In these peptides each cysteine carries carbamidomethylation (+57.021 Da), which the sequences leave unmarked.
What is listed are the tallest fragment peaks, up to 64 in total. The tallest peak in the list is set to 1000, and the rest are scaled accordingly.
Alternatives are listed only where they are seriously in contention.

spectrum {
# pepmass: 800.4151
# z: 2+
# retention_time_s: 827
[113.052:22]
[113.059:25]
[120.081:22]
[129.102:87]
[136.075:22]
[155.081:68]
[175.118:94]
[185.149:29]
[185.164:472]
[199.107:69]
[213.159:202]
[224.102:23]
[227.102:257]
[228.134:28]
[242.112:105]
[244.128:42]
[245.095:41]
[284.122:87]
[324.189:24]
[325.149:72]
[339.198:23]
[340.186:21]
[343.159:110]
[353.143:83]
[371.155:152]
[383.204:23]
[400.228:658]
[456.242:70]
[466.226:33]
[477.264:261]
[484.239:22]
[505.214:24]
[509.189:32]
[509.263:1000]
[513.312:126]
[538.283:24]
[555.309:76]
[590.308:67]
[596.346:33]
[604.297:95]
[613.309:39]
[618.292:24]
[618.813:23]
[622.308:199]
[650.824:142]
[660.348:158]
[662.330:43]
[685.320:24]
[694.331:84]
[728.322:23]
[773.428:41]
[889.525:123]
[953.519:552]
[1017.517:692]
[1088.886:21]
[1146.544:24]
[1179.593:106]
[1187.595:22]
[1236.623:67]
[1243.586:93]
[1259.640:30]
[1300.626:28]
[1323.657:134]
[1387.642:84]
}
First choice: LVSGPEPM[Oxidation]IM[Oxidation]IPQR
ID confidence: 99%
Mods: oxidation on M8 and oxidation on M10 | Elemental formula: C69H118N18O21S2 | Calculated mass: 1598.8160 Da | Error: -0.2 ppm | Matched intensity: 79% | Bond coverage: 10 of 13 | Order not fixed by the main ion series: L1-V2, P7-M8, P12-Q13
Annotation: 155.081: int. GP; 175.118: y(1); 185.164: a(2); 199.107: int. PE-CO; 213.159: b(2); 224.102: int. SGP-H2O; 227.102: int. PE; 242.112: int. SGP; 244.128: int. VSG; 245.095: int. PM[Oxidation]; 284.122: int. GPE; 339.198: b(4)-H2O; 371.155: int. SGPE; 383.204: y(3)-NH3; 400.228: y(3); 477.264: y(8)-CH4SO^2; 505.214: int. PM[Oxidation]IM[Oxidation]; 509.263: y(8)^2; 513.312: y(4); 590.308: y(10)-CH4SO^2; 596.346: y(5)-CH4SO; 613.309: y(10)-H2O^2; 618.292: int. PM[Oxidation]IM[Oxidation]I; 622.308: y(10)^2; 650.824: y(11)^2; 660.348: y(5); 694.331: y(12)^2; 773.428: y(6); 953.519: y(8)-CH4SO; 1017.517: y(8); 1146.544: y(9); 1300.626: y(11); 1323.657: y(12)-CH4SO

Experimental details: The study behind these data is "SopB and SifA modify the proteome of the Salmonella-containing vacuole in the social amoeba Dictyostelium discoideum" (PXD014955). Species listed for the study: Dictyostelium discoideum and Salmonella enterica subsp. enterica serovar Typhimurium str. 14028S. Conditions of this sample: fraction: gel slice 2. Digestion: trypsin. Setup: Q Exactive, HCD.